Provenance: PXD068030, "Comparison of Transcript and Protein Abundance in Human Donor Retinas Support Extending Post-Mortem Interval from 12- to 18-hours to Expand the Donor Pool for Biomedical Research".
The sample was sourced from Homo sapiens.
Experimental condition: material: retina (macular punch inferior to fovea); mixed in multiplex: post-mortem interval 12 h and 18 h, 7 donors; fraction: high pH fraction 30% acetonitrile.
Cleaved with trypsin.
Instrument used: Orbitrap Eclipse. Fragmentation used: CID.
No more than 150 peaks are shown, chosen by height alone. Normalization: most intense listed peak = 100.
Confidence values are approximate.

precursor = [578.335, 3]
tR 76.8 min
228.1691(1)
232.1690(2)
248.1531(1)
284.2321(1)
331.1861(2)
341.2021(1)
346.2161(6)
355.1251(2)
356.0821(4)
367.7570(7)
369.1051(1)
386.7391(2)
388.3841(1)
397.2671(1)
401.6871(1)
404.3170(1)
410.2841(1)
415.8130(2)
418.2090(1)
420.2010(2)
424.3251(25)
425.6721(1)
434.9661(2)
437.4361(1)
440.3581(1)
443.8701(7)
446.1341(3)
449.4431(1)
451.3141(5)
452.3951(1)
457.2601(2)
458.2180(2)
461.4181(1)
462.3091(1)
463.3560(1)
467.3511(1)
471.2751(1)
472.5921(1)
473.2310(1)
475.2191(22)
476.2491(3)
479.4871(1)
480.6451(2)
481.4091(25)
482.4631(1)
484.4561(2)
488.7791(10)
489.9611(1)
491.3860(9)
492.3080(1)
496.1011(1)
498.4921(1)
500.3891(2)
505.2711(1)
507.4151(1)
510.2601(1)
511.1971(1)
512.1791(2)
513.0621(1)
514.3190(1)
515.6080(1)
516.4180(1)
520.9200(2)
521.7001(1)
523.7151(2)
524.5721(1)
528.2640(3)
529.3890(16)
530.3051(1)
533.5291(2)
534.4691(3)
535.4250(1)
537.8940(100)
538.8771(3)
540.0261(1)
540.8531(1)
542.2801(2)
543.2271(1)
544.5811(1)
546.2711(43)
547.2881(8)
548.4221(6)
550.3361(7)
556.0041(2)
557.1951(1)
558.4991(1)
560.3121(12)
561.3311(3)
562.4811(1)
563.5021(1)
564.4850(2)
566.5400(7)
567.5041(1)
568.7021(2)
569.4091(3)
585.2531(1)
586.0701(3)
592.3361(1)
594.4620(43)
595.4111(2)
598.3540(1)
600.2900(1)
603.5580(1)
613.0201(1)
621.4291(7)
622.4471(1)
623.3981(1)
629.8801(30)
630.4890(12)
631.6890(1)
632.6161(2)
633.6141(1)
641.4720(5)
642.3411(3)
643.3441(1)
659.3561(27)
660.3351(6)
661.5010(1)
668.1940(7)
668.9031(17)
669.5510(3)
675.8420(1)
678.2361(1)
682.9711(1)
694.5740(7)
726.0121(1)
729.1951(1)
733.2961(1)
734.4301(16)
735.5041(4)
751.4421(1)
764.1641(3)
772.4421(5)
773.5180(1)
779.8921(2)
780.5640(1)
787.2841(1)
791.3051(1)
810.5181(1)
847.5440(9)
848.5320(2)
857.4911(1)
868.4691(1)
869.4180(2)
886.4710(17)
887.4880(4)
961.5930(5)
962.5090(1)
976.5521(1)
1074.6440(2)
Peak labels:
| m/z | ion |
|---|---|
| 475.2191 | y4 |
| 546.2711 | y5 +A |
| 659.3561 | y6 +L |
| 772.4421 | y7 +L |
| 386.7391 | y7++ |
| 886.4710 | y8 +N |
| 734.4301 | b4 |
| 847.5440 | b5 +I |
| 961.5930 | b6 +N |
| 1074.6440 | b7 +L |
| 458.2180 | y4-NH3 |
| 528.2640 | y5-H2O |
| 642.3411 | y6-NH3 |
| 868.4691 | y8-H2O |
| 869.4180 | y8-NH3 |
| 643.3441 | y6-NH3 isotope |
| 887.4880 | y8 isotope |
Candidate: [+304.2071]-TTNLINLLAENGR, probability 99%
Formula: C68[13C]7H130N20[15N]2O24
Monoisotopic mass: 1731.9804 Da
Matched intensity: 23%
Bonds covered: 6 of 12
Source protein: ATP synthase peripheral stalk subunit OSCP, mitochondrial (ATP5PO, P48047)
Species: Homo sapiens
Observed mass: 1731.983 Da
Residues whose order the peaks leave open: T1-L4, E10-R13